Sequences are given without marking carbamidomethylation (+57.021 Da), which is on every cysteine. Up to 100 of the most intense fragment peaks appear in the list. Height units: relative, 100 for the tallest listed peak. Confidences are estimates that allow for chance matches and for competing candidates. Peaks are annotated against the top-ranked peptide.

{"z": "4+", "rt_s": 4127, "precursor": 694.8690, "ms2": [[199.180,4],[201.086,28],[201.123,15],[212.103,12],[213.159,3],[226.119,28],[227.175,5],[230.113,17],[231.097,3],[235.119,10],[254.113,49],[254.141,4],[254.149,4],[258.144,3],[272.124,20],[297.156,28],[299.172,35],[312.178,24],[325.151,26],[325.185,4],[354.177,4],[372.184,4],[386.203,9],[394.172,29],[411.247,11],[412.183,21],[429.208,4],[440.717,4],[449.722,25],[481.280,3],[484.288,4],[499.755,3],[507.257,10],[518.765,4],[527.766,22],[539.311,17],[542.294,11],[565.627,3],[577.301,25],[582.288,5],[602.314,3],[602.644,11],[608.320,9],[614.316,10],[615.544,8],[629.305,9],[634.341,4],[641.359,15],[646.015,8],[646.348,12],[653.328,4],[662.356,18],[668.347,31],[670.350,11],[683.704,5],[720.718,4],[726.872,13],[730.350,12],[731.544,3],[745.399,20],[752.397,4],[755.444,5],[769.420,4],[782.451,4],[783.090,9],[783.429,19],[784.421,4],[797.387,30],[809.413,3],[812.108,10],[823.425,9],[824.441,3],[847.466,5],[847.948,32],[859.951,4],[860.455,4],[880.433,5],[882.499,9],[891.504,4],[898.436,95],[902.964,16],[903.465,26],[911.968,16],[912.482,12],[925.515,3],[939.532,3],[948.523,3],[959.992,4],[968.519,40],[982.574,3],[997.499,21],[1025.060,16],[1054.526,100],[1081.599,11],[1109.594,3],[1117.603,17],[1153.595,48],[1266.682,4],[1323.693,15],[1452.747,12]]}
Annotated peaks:
y2	312.178
y3	411.247
y4	539.311
y5	668.347
y6	797.387
y7	898.436
y7 2+	449.722
y8	997.499
y9	1054.526
y9 2+	527.766
y10	1153.595
y10 2+	577.301
y11	1266.682
y12	1323.693
y12 2+	662.356
y13	1452.747
y13 2+	726.872
y14 2+	847.948
y14 3+	565.627
y15 2+	911.968
y15 3+	608.320
y16 2+	968.519
y16 3+	646.015
y17 2+	1025.060
y17 3+	683.704
y19 2+	1117.603
y19 3+	745.399
y20 3+	783.090
y21 3+	812.108
b2	201.086
b3	272.124
y7-H2O	880.433
y7-H2O 2+	440.717
y9-H2O 2+	518.765
y15-H2O 2+	902.964
y15-NH3 2+	903.465
y16-NH3 2+	959.992
b3-H2O	254.113
b4-H2O	325.151
b5-H2O	412.183
b7-H2O	582.288
b9-H2O	823.425
int(IL-CO)	199.180
int(SL)	201.123
int(AAS-H2O)	212.103
int(IV)	213.159
int(IL)	227.175
int(AAS)	230.113
int(TE)	231.097
int(SLG)	258.144
int(LGQ)	299.172
int(K[GG]E-H2O)	354.177
int(K[GG]E)	372.184
int(SLGQ)	386.203
int(K[GG]EG)	429.208
int(LQK[GG])	484.288
int(K[GG]EGI)	542.294
y16 3+ isotope	646.348
y20 3+ isotope	783.429
Peptide: EAAASLGQILQK[GG]EGIVGVTEEQVHR (near certain)
Modifications: a diglycine remnant of ubiquitin on K12 | Chemical formula: C118H198N36O41 | Precursor error: -1.7 ppm | Explained intensity: 78% | Cleavages seen: 21 of 24 | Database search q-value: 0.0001 | Order not fixed by the main ion series: E1-A2, G7-Q8, H24-R25

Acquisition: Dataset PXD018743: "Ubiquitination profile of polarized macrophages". Derived from Mus musculus. Sample details: material: macrophages; treatment: interleukin-4; extract: K-ε-GG ubiquitin remnant peptide enrichment. Cleaved with trypsin. Instrument and fragmentation method: Q Exactive, HCD.